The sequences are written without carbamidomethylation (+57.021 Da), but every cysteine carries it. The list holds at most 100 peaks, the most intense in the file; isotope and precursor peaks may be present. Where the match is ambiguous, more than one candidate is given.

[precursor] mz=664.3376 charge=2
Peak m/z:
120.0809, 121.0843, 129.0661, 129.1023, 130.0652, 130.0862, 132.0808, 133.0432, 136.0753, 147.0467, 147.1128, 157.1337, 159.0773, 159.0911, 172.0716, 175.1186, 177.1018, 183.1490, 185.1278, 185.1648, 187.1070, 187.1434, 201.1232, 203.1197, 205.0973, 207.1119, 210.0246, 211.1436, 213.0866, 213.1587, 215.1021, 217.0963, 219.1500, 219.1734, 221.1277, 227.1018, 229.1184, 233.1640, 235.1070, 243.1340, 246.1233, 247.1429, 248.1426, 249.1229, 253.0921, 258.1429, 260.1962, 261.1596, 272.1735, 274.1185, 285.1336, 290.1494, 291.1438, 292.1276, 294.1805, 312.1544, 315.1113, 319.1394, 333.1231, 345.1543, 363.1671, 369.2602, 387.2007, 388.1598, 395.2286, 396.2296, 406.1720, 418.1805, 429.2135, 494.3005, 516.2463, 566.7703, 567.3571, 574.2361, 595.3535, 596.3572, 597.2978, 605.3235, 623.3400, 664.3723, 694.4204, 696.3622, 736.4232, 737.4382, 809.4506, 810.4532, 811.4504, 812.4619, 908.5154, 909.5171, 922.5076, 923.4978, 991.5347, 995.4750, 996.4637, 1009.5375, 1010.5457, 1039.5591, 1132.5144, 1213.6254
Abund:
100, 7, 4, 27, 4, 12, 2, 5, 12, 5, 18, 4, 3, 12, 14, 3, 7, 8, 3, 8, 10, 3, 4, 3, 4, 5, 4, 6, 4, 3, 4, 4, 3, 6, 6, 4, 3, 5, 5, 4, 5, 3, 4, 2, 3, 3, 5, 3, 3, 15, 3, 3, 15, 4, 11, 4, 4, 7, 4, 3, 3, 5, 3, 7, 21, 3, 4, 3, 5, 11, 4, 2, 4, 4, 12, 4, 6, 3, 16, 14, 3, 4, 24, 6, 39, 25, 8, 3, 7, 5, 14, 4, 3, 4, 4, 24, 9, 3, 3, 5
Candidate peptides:
- (carb)-AGFSWIEVTFK (prob. 90%)
PTMs: carbamylation on the N-terminus; Chemical formula: C64H90N14O17; Monoisotopic mass: 1326.6608 Da; Precursor error: -0.1 ppm; Intensity explained: 58%; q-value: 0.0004; Source protein: Inter-alpha-trypsin inhibitor heavy chain H4 (ITIH4, Q14624); Location: 778-788; Stretches of unproven order: none
Labelled peaks:
- 120.08: imm F
- 121.08: imm F 13C
- 129.10: y(1)-H2O+
- 130.09: y(1)-NH3+
- 147.11: y(1)+
- 159.09: imm W
- 172.07: b(2)+
- 177.10: int(GF-CO)
- 201.12: int(VT)
- 205.10: int(GF)
- 207.11: int(FS-CO)
- 217.10: int(FS-H2O)
- 221.13: int(TF-CO)
- 229.12: int(EV)
- 235.11: int(FS)
- 243.13: int(IE)
- 246.12: int(SW-CO)
- 249.12: int(TF)
- 274.12: int(SW)
- 291.14: a(3)+
- 292.13: int(GFS)
- 294.18: y(2)+
- 319.14: b(3)+
- 387.20: int(SWI)
- 388.16: b(4)-H2O+
- 395.23: y(3)+
- 396.23: y(3)+ 13C
- 406.17: b(4)+
- 429.21: int(WIE)
- 494.30: y(4)+
- 516.25: int(SWIE)
- 574.24: b(5)-H2O+
- 605.32: y(5)-H2O+
- 623.34: y(5)+
- 736.42: y(6)+
- 922.51: y(7)+
- 1009.54: y(8)+
- 1010.55: y(8)+ 13C
- 1213.63: y(10)+

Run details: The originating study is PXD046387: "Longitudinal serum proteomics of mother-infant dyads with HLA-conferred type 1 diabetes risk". Source species: Homo sapiens. Sample conditions: material: serum; clinical group: HLA-conferred type 1 diabetes risk; time: time of delivery. Cleavage enzyme: trypsin. Spectra were recorded on Q Exactive HF using HCD fragmentation.